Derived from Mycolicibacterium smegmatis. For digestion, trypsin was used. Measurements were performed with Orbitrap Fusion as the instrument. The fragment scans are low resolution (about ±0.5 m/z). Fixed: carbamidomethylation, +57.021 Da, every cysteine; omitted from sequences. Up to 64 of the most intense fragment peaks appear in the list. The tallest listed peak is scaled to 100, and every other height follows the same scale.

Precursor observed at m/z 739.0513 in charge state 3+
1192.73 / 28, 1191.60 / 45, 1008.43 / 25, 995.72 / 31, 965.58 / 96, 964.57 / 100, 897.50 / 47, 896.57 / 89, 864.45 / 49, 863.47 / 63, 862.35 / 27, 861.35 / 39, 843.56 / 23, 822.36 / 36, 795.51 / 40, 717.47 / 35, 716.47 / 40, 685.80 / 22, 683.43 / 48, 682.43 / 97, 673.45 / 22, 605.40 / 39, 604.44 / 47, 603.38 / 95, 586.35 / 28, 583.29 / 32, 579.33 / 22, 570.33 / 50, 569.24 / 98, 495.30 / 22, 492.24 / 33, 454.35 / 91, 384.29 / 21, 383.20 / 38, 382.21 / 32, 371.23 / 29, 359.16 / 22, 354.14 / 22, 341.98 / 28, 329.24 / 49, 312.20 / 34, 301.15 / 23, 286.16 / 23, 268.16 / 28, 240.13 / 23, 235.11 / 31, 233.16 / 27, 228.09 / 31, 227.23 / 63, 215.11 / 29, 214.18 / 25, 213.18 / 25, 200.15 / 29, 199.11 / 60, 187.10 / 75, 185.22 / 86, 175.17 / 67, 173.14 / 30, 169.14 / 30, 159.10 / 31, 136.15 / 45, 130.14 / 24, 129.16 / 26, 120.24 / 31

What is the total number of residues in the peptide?
The peptide has 20 residues.

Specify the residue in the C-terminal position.
It is arginine (R).

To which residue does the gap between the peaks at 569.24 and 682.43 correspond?
Measured gap 113.19 versus residue mass 113.08: a match to leucine or isoleucine (L/I).

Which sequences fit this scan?
VLPEFGTVDDFVTLLDAAHR [99%]

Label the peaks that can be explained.
y1 175.17, y2 312.20, y3 383.20, y4 454.35, y5 569.24, y6 682.43, y6^2 341.98, y7 795.51, y8 896.57, y9 995.72, b2 213.18, b5 586.35, b8 843.56, a2 185.22, Imm-F 120.24, y6+i 683.43, y8+i 897.50

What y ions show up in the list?
y1, y2, y3, y4, y5, y6, y7, y8 and y9.

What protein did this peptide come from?
Trehalose synthase/amylase TreS (treS, A0R6E0), residues 101 to 120.

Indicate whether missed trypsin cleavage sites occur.
No.

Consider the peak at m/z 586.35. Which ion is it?
At m/z 586.35: b5, corresponding to the first 5 residues (VLPEF), charge 1+.